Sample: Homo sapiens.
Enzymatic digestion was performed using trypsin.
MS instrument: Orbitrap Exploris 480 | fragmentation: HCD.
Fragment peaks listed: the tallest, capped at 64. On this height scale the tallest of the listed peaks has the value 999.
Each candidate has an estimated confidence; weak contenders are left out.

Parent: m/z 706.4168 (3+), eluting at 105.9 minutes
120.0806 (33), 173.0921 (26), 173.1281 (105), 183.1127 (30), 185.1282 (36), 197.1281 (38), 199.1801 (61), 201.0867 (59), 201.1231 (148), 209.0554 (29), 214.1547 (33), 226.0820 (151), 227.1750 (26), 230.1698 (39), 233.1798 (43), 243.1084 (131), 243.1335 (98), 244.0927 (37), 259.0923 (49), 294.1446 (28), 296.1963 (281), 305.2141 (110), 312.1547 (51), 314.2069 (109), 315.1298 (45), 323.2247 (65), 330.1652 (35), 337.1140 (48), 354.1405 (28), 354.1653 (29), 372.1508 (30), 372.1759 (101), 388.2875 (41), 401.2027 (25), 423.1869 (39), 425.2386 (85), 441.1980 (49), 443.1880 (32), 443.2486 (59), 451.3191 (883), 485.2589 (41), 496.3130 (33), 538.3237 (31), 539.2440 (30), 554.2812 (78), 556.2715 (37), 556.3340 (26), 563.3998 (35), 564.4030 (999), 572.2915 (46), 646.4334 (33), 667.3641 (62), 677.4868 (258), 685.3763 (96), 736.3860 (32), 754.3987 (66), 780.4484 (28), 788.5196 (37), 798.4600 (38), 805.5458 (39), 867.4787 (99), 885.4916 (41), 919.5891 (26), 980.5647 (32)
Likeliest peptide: LSLLEELSLAENQLLK(tmtpro) [98%]
PTMs: a TMTpro tag on K16
Theoretical neutral mass: 2116.2316 Da
Error: -1.4 ppm
Matched intensity: 83%
Bonds covered: 11 of 15
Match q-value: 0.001
Protein match: Mimecan (OGN, P20774)
Residues: 166-181
Protein's organism: Homo sapiens
Order taken from the database: L1-S2, L4-E5, L9-E11
Annotation: 173.0921 = AE-CO internal, 173.1281 = a2, 183.1127 = b2-H2O, 185.1282 = LA internal, 199.1801 = LL-CO internal, 201.0867 = AE internal, 201.1231 = b2, 226.0820 = EN-H2O internal, 227.1750 = LL internal, 243.1084 = NQ internal, 243.1335 = LE internal, 244.0927 = EN internal, 259.0923 = EE internal, 296.1963 = b3-H2O, 305.2141 = intact tag, 312.1547 = ELS-H2O internal, 314.2069 = b3, 315.1298 = AEN internal, 330.1652 = ELS internal, 354.1405 = ENQ-H2O internal, 354.1653 = LEE-H2O internal, 372.1508 = ENQ internal, 372.1759 = LEE internal, 401.2027 = SLAE internal, 443.1880 = AENQ internal, 443.2486 = SLLE internal, 451.3191 = y1, 485.2589 = LLEE internal, 538.3237 = b5-H2O, 556.3340 = b5, 564.4030 = y2, 667.3641 = b6-H2O, 677.4868 = y3, 685.3763 = b6, 780.4484 = b7-H2O, 788.5196 = y4-NH3, 798.4600 = b7, 805.5458 = y4, 867.4787 = b8-H2O, 885.4916 = b8, 919.5891 = y5, 980.5647 = b9-H2O